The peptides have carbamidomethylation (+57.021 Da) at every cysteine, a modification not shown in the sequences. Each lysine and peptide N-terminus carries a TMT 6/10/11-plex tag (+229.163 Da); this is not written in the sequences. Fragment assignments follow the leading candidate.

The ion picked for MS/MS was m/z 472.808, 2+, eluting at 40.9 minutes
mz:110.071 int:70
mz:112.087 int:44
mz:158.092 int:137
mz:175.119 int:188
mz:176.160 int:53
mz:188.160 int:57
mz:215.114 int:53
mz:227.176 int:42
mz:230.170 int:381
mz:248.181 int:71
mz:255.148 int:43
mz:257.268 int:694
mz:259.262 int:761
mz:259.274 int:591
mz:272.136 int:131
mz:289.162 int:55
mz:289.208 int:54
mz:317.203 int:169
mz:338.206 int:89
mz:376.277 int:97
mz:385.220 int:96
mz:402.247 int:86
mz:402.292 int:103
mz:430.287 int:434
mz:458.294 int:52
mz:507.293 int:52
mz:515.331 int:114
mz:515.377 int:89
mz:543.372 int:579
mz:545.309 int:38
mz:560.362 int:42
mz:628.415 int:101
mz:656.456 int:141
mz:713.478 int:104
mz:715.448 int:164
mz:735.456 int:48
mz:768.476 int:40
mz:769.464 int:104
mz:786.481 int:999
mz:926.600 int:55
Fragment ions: {"y1 +R": 175.119, "y3 +GG": 289.162, "y4 +I": 402.247, "y5 +I": 515.331, "y6 +I": 628.415, "b1 +S": 317.203, "b2 +I": 430.287, "b3 +I": 543.372, "b4 +I": 656.456, "b5 +G": 713.478, "y1-NH3": 158.092, "y2-NH3": 215.114, "y3-NH3": 272.136, "y4-NH3": 385.220, "a1": 289.208, "a2": 402.292, "a3": 515.377, "imm. R-NH3": 112.087, "tag ion": 230.170}
Leading candidate: SIIIGGR
Certainty: firm
Bonds covered: 6 of 6
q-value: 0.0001
Protein match: Probable hydrolase YhcX (yhcX, P54608)
Species: Bacillus subtilis
Precursor neutral mass: 943.601 Da

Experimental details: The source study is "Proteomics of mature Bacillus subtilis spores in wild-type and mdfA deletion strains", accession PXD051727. Organism of origin: Bacillus subtilis PY79. Conditions of this sample: strain: PY79; material: mature spores; extract: high pH reversed-phase peptide fraction; fraction: 6. Digested with trypsin. Which instrument? Orbitrap Fusion.